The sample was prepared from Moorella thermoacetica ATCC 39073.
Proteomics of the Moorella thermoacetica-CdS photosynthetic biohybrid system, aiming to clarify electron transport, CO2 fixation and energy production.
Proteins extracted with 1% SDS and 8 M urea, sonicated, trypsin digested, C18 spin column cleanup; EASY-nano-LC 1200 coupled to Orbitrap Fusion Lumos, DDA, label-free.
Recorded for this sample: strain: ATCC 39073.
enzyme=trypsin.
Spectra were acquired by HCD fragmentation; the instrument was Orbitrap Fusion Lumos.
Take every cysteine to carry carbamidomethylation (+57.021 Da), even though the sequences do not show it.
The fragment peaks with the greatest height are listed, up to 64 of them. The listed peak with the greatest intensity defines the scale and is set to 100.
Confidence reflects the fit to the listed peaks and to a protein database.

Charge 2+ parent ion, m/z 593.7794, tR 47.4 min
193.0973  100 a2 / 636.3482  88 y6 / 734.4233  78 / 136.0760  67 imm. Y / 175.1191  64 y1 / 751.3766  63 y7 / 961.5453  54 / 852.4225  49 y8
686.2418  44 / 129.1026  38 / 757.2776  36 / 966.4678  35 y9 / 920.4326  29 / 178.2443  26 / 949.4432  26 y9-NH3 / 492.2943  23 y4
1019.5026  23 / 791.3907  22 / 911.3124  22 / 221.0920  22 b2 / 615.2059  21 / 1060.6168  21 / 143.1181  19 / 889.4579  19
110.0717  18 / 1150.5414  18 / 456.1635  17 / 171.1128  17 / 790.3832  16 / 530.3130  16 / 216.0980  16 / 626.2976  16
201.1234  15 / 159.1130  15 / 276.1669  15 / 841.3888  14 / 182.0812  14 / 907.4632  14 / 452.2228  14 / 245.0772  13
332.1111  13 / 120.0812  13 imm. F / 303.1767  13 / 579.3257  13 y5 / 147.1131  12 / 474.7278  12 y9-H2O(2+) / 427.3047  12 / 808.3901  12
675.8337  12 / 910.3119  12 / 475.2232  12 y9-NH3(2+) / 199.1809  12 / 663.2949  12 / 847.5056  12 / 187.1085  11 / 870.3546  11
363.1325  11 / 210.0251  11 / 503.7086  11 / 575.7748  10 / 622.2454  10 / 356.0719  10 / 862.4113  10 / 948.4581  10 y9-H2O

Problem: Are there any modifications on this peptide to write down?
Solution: No modification to report.

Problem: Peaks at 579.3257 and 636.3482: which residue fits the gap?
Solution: Measured gap 57.0225 versus residue mass 57.0215: a match to glycine (G).

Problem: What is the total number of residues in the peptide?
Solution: A total of 11 residues.

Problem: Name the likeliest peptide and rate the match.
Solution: GYNTDGSGFLR
Conf.: 99%

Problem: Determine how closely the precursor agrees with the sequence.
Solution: Taking 593.7780 as the calculated m/z, the error equals +2.4 ppm.

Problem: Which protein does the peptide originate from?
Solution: Shikimate dehydrogenase (NADP(+)) (aroE, Q2RI72), residues 104 to 114 (shared; other genes: 1).